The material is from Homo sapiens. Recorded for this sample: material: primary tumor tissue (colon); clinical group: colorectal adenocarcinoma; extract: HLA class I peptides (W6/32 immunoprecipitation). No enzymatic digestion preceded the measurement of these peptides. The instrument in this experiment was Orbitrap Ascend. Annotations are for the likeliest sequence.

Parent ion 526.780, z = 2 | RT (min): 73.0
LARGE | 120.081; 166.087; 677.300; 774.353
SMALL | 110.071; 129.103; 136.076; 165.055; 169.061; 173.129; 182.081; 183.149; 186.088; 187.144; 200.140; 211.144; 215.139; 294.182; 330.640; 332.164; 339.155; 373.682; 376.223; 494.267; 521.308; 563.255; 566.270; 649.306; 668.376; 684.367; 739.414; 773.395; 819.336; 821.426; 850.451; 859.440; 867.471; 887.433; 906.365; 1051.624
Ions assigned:
ion	m/z
y1	166.087
y2	294.182
y4	521.308
y5	668.376
y6	739.414
y7	867.471
b2	186.088
y7-NH3	850.451
b2-NH3	169.061
imm F	120.081
Top hit: GQQAFLNKF (99%)
Chemical formula: C49H73N13O13; Bond coverage: 6 of 8; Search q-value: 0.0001; From protein: Aryl hydrocarbon receptor (AHR, P35869); Residues: 794-802; Species: Homo sapiens; Residues whose order the peaks leave open: G1-Q2, L6-N7